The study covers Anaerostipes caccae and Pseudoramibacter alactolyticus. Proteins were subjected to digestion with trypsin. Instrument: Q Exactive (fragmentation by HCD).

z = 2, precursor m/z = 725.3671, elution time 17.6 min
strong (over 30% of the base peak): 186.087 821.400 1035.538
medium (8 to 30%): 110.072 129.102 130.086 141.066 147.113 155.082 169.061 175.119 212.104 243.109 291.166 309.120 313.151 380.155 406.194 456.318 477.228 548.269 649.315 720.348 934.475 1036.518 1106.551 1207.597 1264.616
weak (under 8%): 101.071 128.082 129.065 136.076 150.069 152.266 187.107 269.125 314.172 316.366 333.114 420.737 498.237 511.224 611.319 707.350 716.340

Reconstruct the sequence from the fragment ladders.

Charge 2+ and m/z 725.3671 put the neutral mass of the precursor at 1448.720 Da.

The y ladder begins at 19.018 (water plus a proton) and is read from the C-terminus:
y1 147.113: +128.095 = K
y3 291.166: +144.053 = tentatively G + S, order unknown
y4 406.194: +115.028 = D
y5 477.228: +71.034 = A
y6 548.269: +71.041 = A
y7 649.315: +101.046 = T
y8 720.348: +71.033 = A
y9 821.400: +101.052 = T
y10 934.475: +113.075 = L/I
y11 1035.538: +101.063 = T
Subtract the last y ion from the whole peptide (MH+): 414.19 = an open gap

The b-ion series, read from the N-terminus, with a start of 1.007 (one proton):
b2 186.087: +185.080 = tentatively A + N, or G + Q, order unknown
b3 243.109: +57.022 = G

Given the precursor mass, the b ion at 243.109 and the y ion at 1035.538 break bonds that are 172.09 apart: tentatively A + T, order unknown

From these steps alone: <gap 185.080>G<gap 172.09>TLTATAAD<gap 144.053>K. Read L as L or I.

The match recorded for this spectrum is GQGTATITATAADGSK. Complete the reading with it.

- GQ: calculated 185.080, observed 185.080
- TA: calculated 172.085, observed 172.09
- GS: calculated 144.053, observed 144.053
Peptide mass: 1448.711 Da (calculated).

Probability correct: 99%
Fragment ions: [(821.400, "y9"), (1035.538, "y11"), (186.087, "b2"), (129.102, "y1-H2O"), (1264.616, "y14"), (934.475, "y10"), (1106.551, "y12"), (649.315, "y7"), (548.269, "y6"), (720.348, "y8"), (169.061, "b2-NH3"), (147.113, "y1"), (291.166, "y3"), (477.228, "y5"), (243.109, "b3"), (1207.597, "y13"), (130.086, "y1-NH3"), (406.194, "y4"), (498.237, "b6-H2O"), (611.319, "b7-H2O"), (101.071, "immonium Q")]